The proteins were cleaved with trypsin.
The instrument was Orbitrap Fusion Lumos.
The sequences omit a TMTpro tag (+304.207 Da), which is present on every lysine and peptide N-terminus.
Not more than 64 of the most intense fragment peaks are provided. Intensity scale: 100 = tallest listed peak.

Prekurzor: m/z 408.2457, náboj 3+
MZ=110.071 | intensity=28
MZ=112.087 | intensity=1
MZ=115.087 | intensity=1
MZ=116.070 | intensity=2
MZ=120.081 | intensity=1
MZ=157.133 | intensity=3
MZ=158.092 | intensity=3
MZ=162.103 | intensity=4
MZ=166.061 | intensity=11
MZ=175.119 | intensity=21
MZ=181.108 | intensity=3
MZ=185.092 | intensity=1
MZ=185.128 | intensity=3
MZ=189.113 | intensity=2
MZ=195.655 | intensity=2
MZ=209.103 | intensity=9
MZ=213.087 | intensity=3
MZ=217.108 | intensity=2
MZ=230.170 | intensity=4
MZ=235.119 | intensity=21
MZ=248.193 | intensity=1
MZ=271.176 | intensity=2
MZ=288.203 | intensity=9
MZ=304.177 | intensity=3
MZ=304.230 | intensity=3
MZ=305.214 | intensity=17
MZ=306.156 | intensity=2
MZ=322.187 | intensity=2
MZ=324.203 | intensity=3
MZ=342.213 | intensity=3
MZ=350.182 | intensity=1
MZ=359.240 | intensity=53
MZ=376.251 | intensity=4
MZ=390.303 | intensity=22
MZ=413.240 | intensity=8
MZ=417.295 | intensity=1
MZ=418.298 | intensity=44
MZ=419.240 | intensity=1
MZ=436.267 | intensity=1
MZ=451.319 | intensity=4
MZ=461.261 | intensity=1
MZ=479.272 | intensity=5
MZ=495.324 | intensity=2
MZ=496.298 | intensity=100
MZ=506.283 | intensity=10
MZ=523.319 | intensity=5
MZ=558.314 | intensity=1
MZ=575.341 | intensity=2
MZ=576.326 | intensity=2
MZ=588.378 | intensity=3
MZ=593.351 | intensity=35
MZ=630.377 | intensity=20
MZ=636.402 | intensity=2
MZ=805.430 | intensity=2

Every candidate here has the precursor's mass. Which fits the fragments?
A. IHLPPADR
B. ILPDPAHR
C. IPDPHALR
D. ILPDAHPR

Candidate C, IPDPHALR. Count the b and y ions that match: 3 for A, 3 for B, 8 for C and 3 for D.

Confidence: 0.99
Annotated peaks:
imm. H: 110.071
imm. R-17: 112.087
int AL-28: 157.133
y1-17: 158.092
y1: 175.119
int HA-28: 181.108
int PD-28: 185.092
int AL: 185.128
int HA: 209.103
int PD: 213.087
int PH: 235.119
y2-17: 271.176
y2: 288.203
whole tag: 305.214
int PHA: 306.156
int HAL: 322.187
y3-17: 342.213
y3: 359.240
a1: 390.303
b1: 418.298
int PHAL: 419.240
y4-17: 479.272
y4: 496.298
y5-17: 576.326
y5: 593.351
b3: 630.377
y7: 805.430